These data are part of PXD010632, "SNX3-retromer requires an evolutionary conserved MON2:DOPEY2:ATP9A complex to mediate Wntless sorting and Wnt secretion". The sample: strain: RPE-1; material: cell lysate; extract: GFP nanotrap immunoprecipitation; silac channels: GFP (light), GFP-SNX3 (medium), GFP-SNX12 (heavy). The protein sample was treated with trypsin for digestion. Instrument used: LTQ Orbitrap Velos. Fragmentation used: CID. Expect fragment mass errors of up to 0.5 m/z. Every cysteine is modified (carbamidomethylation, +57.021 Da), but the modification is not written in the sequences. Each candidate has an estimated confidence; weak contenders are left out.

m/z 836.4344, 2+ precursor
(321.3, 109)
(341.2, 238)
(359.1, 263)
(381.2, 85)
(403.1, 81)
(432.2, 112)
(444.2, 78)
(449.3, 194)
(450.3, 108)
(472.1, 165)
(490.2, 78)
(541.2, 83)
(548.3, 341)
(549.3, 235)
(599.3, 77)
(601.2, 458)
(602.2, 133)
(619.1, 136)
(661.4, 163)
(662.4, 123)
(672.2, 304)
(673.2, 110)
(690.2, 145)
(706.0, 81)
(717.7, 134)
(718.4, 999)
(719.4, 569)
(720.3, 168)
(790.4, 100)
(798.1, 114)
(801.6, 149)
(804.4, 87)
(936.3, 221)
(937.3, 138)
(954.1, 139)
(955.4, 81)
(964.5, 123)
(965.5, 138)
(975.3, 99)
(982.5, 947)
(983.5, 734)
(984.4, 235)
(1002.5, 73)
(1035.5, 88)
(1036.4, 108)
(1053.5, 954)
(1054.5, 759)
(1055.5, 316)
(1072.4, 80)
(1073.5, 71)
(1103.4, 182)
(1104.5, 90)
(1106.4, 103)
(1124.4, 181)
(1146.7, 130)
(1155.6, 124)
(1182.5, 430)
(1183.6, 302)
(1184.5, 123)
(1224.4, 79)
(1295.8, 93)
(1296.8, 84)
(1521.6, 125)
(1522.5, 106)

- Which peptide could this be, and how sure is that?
  ESCLEAYTGIVQGLK[+4.0251], 0.99

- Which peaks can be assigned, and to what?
  321.3 = y3, 432.2 = y4-NH3, 449.3 = y4, 472.1 = b4-H2O, 490.2 = b4, 548.3 = y5, 601.2 = b5-H2O, 602.2 = b5-H2O iso1, 619.1 = b5, 661.4 = y6, 672.2 = b6-H2O, 673.2 = b6-H2O iso1, 690.2 = b6, 718.4 = y7, 719.4 = y7 iso1, 936.3 = b8-H2O, 937.3 = b8-H2O iso1, 964.5 = y9-H2O, 965.5 = y9-NH3, 982.5 = y9, 983.5 = y9 iso1, 1053.5 = y10, 1054.5 = y10 iso1, 1106.4 = b10-H2O, 1124.4 = b10, 1182.5 = y11, 1183.6 = y11 iso1, 1521.6 = b14, 1522.5 = b14 iso1

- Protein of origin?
  Importin subunit beta-1 (KPNB1, Q14974), residues 763 to 777.

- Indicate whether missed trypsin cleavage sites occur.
  Missed cleavages: none.